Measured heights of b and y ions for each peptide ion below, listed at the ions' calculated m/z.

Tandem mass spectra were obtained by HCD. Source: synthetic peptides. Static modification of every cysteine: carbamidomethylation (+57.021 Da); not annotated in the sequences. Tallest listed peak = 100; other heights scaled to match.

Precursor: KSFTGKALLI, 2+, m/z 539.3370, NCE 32
[
949.572 | 20 y9
946.572 | 29 b9
862.540 | 13 y8
833.488 | 100 b8
720.404 | 29 b7
715.471 | 13 y7
649.367 | 37 b6
614.424 | 14 y6
521.272 | 18 b5
473.790 | 36 b9++
464.250 | 13 b4
417.248 | 48 b8++
363.203 | 11 b3
245.186 | 59 y2
216.134 | 14 b2
132.102 | 33 y1
]

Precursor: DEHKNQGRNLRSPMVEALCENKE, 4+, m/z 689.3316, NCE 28
[
1038.524 | 40 b18++
981.982 | 62 b17++
973.483 | 11 y16++
946.463 | 31 b16++
881.942 | 18 b15++
863.393 | 13 y7
838.411 | 9 y14++
837.417 | 20 y21+++
832.408 | 16 b14++
827.057 | 27 b21+++
791.730 | 33 y20+++
789.043 | 22 b20+++
749.032 | 18 y19+++
746.029 | 20 b19+++
692.685 | 42 b18+++
679.272 | 27 y5
674.845 | 7 b11++
654.990 | 100 b17+++
649.324 | 7 y16+++
631.311 | 56 b16+++
588.297 | 24 b15+++
555.274 | 9 b14+++
519.241 | 7 y4
510.231 | 7 b4
390.198 | 20 y3
382.136 | 18 b3
276.155 | 36 y2
245.077 | 7 b2
148.060 | 27 y1
]

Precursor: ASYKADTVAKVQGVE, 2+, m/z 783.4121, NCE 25
[
1262.674 | 9 b12
1244.684 | 5 y12
1134.615 | 32 b11
1116.589 | 58 y11
1045.552 | 32 y10
1035.547 | 19 b10
930.525 | 18 y9
907.452 | 33 b9
836.415 | 40 b8
829.478 | 17 y8
747.894 | 9 y14++
737.346 | 14 b7
730.409 | 45 y7
709.886 | 100 b14++
704.378 | 27 y13++
660.351 | 27 b13++
659.372 | 22 y6
636.299 | 26 b6
631.841 | 50 b12++
622.846 | 40 y12++
567.811 | 7 b11++
531.277 | 12 y5
521.272 | 29 b5
450.235 | 15 b4
432.209 | 32 y4
322.140 | 4 b3
247.129 | 5 y2
159.076 | 3 b2
148.060 | 12 y1
]

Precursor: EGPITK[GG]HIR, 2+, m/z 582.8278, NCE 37
[
1035.606 | 2 y8
978.584 | 8 y7
881.532 | 28 y6
768.448 | 100 y5
667.400 | 37 y4
518.307 | 8 y8++
489.796 | 17 y7++
441.269 | 3 y6++
425.262 | 33 y3
384.727 | 8 y5++
334.204 | 2 y4++
288.203 | 17 y2
284.124 | 5 b3
187.071 | 17 b2
175.119 | 26 y1
]

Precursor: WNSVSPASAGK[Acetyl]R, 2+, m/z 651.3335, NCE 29
[
1115.580 | 9 y11
1001.537 | 34 y10
914.505 | 13 y9
815.437 | 100 y8
728.405 | 84 y7
631.352 | 6 y6
560.315 | 8 y5
487.230 | 2 b4
473.283 | 4 y4
408.222 | 4 y8++
402.246 | 5 y3
388.162 | 16 b3
364.706 | 8 y7++
301.130 | 20 b2
175.119 | 6 y1
]

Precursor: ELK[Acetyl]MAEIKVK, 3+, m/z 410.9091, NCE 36
[
818.480 | 32 y7
687.440 | 71 y6
616.403 | 47 y5
487.360 | 58 y4
413.239 | 32 b3
374.276 | 81 y3
246.181 | 100 y2
147.113 | 81 y1
]

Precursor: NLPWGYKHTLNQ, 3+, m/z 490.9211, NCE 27
[
1146.569 | 3 y9
1097.553 | 3 b9
960.490 | 12 y8
903.468 | 2 y7
740.405 | 2 y6
678.857 | 1 y11++
622.315 | 100 y10++
612.310 | 3 y5
573.788 | 14 y9++
549.280 | 11 b9++
480.749 | 2 y8++
374.203 | 1 y3
261.119 | 9 y2
228.134 | 11 b2
147.076 | 14 y1
]

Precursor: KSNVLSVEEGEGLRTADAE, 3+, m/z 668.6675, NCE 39
[
1172.579 | 3 b11
1147.523 | 6 y11
1018.480 | 18 y10
986.515 | 5 b9
961.458 | 9 y9
893.453 | 7 b17++
857.473 | 9 b8
832.416 | 34 y8
775.394 | 5 y7
728.430 | 15 b7
662.310 | 14 y6
629.362 | 13 b6
542.330 | 15 b5
481.233 | 5 y9++
429.246 | 14 b4
330.177 | 6 b3
219.098 | 17 y2
216.134 | 4 b2
148.060 | 100 y1
]

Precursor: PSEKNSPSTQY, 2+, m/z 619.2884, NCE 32
[
1140.517 | 49 y10
1056.496 | 17 b10
1053.485 | 23 y9
928.437 | 60 b9
924.442 | 22 y8
827.389 | 42 b8
796.347 | 9 y7
740.357 | 22 b7
682.304 | 19 y6
643.305 | 100 b6
595.272 | 76 y5
570.762 | 1 y10++
556.273 | 38 b5
528.751 | 78 b10++
498.219 | 12 y4
464.722 | 36 b9++
442.230 | 46 b4
414.198 | 50 b8++
411.187 | 21 y3
370.682 | 19 b7++
322.156 | 5 b6++
314.135 | 32 b3
310.140 | 56 y2
185.092 | 78 b2
182.081 | 65 y1
]

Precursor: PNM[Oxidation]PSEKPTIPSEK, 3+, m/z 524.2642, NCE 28
[
800.361 | 20 b7
771.425 | 93 y7
737.366 | 60 y13++
680.345 | 40 y12++
674.372 | 20 y6
672.266 | 33 b6
606.827 | 73 y11++
573.324 | 13 y5
460.240 | 67 y4
450.263 | 7 y8++
386.216 | 100 y7++
359.138 | 53 b3
212.103 | 33 b2
147.113 | 13 y1
]

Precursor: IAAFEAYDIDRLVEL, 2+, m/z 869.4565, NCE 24
[
1624.822 | 4 y14
1606.811 | 3 b14
1553.785 | 14 y13
1482.747 | 18 y12
1477.769 | 66 b13
1378.700 | 28 b12
1335.679 | 34 y11
1265.616 | 16 b11
1206.636 | 51 y10
1135.599 | 48 y9
1109.515 | 3 b10
994.488 | 5 b9
972.536 | 37 y8
881.404 | 11 b8
857.509 | 15 y7
803.909 | 41 b14++
777.396 | 3 y13++
766.377 | 13 b7
744.425 | 23 y6
741.877 | 4 y12++
739.388 | 34 b13++
689.854 | 75 b12++
633.312 | 100 b11++
629.398 | 13 y5
603.314 | 29 b6
532.277 | 29 b5
473.297 | 5 y4
403.234 | 22 b4
360.213 | 19 y3
261.145 | 61 y2
256.166 | 66 b3
185.128 | 53 b2
132.102 | 5 y1
]

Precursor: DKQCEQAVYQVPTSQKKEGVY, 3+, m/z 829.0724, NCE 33
[
1250.547 | 8 b10
1235.663 | 6 y11
1136.595 | 78 y10
1122.488 | 18 b9
1057.515 | 2 y18++
1039.542 | 8 y9
977.499 | 1 y17++
959.425 | 68 b8
938.494 | 17 y8
860.357 | 43 b7
851.462 | 5 y7
848.949 | 2 y15++
813.430 | 2 y14++
789.320 | 13 b6
763.896 | 4 y13++
723.404 | 20 y6
682.364 | 1 y12++
675.311 | 5 b11++
661.261 | 11 b5
625.777 | 6 b10++
618.335 | 11 y11++
595.309 | 29 y5
568.801 | 100 y10++
561.748 | 13 b9++
532.218 | 9 b4
520.275 | 13 y9++
480.216 | 28 b8++
469.751 | 11 y8++
467.214 | 3 y4
430.682 | 38 b7++
395.163 | 14 b6++
372.188 | 25 b3
331.134 | 3 b5++
281.150 | 6 y2
244.129 | 31 b2
182.081 | 25 y1
]

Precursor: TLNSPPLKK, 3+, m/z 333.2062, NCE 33
[
783.472 | 7 y7
669.429 | 21 y6
582.397 | 100 y5
485.345 | 93 y4
416.214 | 5 b4
388.292 | 17 y3
335.218 | 5 y6++
329.182 | 8 b3
291.702 | 23 y5++
275.208 | 49 y2
243.176 | 3 y4++
215.139 | 23 b2
147.113 | 28 y1
]